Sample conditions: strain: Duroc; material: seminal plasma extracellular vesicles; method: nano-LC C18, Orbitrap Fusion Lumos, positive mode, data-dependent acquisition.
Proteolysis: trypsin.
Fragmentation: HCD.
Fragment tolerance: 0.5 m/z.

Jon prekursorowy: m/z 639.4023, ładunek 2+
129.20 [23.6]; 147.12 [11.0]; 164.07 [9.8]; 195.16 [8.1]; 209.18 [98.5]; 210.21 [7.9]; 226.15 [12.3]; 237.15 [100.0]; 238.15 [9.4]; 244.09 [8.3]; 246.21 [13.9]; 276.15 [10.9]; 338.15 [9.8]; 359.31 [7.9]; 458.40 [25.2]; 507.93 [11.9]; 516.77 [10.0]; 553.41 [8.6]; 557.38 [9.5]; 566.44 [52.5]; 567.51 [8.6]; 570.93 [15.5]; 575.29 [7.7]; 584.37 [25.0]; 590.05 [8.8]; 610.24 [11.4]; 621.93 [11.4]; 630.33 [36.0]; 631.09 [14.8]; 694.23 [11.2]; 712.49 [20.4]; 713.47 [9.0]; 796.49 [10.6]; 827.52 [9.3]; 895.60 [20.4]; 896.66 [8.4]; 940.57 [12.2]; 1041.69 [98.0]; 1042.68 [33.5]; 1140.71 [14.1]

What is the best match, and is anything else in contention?
HVTLDKPKIVK
Reliability: secure, 99%

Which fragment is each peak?
147.12 = y(1), 209.18 = a(2), 237.15 = b(2), 246.21 = y(2), 338.15 = b(3), 359.31 = y(3), 516.77 = b(9)++, 566.44 = b(10)++ or b(5), 570.93 = y(10)++, 584.37 = y(5), 630.33 = p-H2O++, 712.49 = y(6), 713.47 = y(6) isotope, 827.52 = y(7), 940.57 = y(8), 1041.69 = y(9), 1042.68 = y(9) isotope, 1140.71 = y(10)

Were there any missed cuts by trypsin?
n = 1; after K8.